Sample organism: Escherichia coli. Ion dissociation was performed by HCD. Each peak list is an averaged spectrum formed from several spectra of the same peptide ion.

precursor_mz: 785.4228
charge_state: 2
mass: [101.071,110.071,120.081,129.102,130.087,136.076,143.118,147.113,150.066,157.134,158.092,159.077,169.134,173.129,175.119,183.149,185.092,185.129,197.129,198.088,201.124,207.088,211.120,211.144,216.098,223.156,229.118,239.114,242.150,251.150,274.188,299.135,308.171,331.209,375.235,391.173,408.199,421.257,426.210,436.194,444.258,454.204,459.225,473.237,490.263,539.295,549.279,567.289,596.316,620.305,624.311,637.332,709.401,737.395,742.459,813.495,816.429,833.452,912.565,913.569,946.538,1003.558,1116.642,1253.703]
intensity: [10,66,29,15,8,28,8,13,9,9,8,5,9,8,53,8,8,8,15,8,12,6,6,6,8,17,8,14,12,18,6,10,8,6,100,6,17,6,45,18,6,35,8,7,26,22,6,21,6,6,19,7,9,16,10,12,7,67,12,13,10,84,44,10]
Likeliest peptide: GGTTHLGLPVFN(deam)TVR 0.99
Mods: deamidation on N12 | Source protein: Succinate--CoA ligase [ADP-forming] subunit alpha (sucD, P0AGE9) | Order not shown by the fragments: G1-T3, P9-V10
Ion assignments:
- 110.071: H immonium
- 120.081: F immonium
- 158.092: y1-17
- 159.077: internal GT
- 169.134: internal PV-28
- 173.129: internal TV-28
- 175.119: y1
- 183.149: internal LP-28
- 197.129: internal PV
- 198.088: b3-18
- 201.124: internal TV
- 211.120: internal TH-28
- 211.144: internal LP
- 216.098: b3
- 223.156: internal HL-28
- 239.114: internal TH
- 251.150: internal HL
- 274.188: y2
- 299.135: b4-18
- 308.171: internal HLG
- 375.235: y3
- 421.257: internal HLGL
- 426.210: a5
- 436.194: b5-18
- 454.204: b5
- 459.225: internal PVFN(deam)
- 473.237: y4-17
- 490.263: y4
- 539.295: a6
- 549.279: b6-18
- 567.289: b6
- 596.316: a7
- 620.305: y5-17
- 624.311: b7
- 637.332: y5
- 709.401: a8
- 737.395: b8
- 833.452: y7
- 946.538: y8
- 1003.558: y9
- 1116.642: y10
- 1253.703: y11